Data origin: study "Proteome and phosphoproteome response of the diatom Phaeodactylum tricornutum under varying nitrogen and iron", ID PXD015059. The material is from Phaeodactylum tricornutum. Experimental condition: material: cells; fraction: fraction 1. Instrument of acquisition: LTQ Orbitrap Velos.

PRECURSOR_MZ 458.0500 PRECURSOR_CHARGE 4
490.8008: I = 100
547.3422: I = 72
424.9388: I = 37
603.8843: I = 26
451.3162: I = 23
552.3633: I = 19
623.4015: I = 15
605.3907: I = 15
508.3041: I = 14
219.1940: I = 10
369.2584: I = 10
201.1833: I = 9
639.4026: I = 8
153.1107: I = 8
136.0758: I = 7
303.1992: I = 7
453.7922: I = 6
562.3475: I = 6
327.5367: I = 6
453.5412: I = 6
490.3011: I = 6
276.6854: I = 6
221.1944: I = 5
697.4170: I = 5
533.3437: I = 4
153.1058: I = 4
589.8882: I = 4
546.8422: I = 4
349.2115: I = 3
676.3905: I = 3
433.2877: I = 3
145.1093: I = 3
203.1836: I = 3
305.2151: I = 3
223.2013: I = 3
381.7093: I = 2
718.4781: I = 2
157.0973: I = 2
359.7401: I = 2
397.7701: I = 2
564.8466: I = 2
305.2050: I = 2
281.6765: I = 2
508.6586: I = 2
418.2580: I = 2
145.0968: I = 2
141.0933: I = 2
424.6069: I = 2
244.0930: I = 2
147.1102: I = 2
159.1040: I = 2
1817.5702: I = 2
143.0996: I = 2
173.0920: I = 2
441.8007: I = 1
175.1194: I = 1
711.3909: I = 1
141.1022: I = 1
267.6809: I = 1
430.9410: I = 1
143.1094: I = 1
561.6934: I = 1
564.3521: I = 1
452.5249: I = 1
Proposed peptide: (+304.21)-K(+304.21)GADLLATK(+304.21) (fairly high, 90%)
Calculated monoisotopic mass: 1828.1550 Da; Backbone bonds with an ion: 8 of 8; Residues whose order the peaks leave open: none
Explained peaks: y1 (451.3162), y2 (552.3633), y2^2 (276.6854), y3 (623.4015), b1^2 (369.2584), b2^2 (397.7701), b3^2 (433.2877), b4^2 (490.8008), b5^2 (547.3422), b6^2 (603.8843), b7^2 (639.4026), y2-H2O^2 (267.6809), y3-H2O (605.3907), y3-H2O^2 (303.1992), y4-H2O (718.4781), y4-H2O^2 (359.7401), p-H2O^4 (453.5412), p-NH3^4 (453.7922), internal AT-CO (145.0968), internal AT (173.0920), internal GAD (244.0930), intact tag (305.2151)